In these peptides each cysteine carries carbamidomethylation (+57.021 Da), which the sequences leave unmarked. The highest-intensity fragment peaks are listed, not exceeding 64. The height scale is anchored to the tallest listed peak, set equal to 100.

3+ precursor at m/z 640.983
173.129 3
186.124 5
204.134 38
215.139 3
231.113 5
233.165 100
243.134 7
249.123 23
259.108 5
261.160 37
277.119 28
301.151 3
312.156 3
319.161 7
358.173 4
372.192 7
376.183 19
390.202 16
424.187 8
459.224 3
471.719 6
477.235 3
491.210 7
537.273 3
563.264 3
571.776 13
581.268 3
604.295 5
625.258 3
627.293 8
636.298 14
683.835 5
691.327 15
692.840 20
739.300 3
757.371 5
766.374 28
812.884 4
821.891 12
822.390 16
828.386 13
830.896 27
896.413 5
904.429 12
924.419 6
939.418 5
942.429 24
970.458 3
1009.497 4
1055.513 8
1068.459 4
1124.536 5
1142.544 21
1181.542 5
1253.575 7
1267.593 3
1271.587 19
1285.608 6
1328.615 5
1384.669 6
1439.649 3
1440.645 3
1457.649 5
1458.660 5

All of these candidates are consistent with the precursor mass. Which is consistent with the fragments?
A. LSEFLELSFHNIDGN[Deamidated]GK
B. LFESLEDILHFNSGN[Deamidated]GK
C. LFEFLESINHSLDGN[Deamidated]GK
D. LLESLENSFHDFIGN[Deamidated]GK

Candidate C. Matched b and y ion counts: 7 for A, 9 for B, 22 for C and 5 for D.

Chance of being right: 0.99
Ion assignments: y2 +GK at 204.134, y3 +N[Deamidated] at 319.161, y4 +G at 376.183, y5 +D at 491.210, y6 +L at 604.295, y7 +S at 691.327, y8 +H at 828.386, y9 +N at 942.429, y9^2+ at 471.719, y10 +I at 1055.513, y11 +S at 1142.544, y11^2+ at 571.776, y12 +E at 1271.587, y12^2+ at 636.298, y13 +L at 1384.669, y13^2+ at 692.840, y14^2+ +F at 766.374, y15^2+ +E at 830.896, y16^2+ +F at 904.429, b2 +LF at 261.160, b3 +E at 390.202, b4 +F at 537.273, y2-H2O at 186.124, y3-H2O at 301.151, y4-H2O at 358.173, y9-H2O at 924.419, y11-H2O at 1124.536, y11-NH3^2+ at 563.264, y12-H2O at 1253.575, y12-H2O^2+ at 627.293, y13-H2O^2+ at 683.835, y14-H2O^2+ at 757.371, y15-H2O^2+ at 821.891, y15-NH3^2+ at 822.390, b3-H2O at 372.192, a2 at 233.165, internal-LE-CO at 215.139, internal-LE at 243.134, internal-FE-CO at 249.123, internal-FE-H2O at 259.108, internal-FE at 277.119, internal-FEF at 424.187, internal-FLES at 477.235